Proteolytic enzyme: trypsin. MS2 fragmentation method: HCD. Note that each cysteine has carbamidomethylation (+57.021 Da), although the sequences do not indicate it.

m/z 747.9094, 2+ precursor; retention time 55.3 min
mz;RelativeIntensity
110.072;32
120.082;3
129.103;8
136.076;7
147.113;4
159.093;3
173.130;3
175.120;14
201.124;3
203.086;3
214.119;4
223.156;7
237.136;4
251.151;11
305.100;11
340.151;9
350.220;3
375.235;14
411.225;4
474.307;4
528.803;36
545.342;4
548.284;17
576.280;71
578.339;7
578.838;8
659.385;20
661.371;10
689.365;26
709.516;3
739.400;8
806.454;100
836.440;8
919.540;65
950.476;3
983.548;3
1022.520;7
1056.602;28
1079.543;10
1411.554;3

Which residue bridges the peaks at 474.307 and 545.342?
The interval measures 71.035 and matches alanine (A), residue mass 71.037.

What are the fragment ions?
175.12: y1+ | 375.24: y3+ | 474.31: y4+ | 545.34: y5+ | 659.39: y6+ | 806.45: y7+ | 919.54: y8+ | 1056.60: y9+ | 528.80: y9++ | 578.34: y10++ | 340.15: b3+ | 576.28: b5+ | 689.37: b6+ | 836.44: b7+ | 950.48: b8+ | 548.28: a5+ | 661.37: a6+ | 739.40: p-NH3++ | 173.13: int. SL-CO | 201.12: int. SL | 223.16: int. HI-CO | 237.14: int. VH | 251.15: int. HI | 350.22: int. VHI | 110.07: immonium H | 120.08: immonium F | 578.84: y10++ isotope

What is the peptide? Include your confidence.
#1 [Gln->pyro-Glu]-QIDVHIFNAVSLR	0.99

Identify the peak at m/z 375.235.
The peak at m/z 375.235 is assigned to y3+, which represents the last 3 residues (SLR), charge 1+.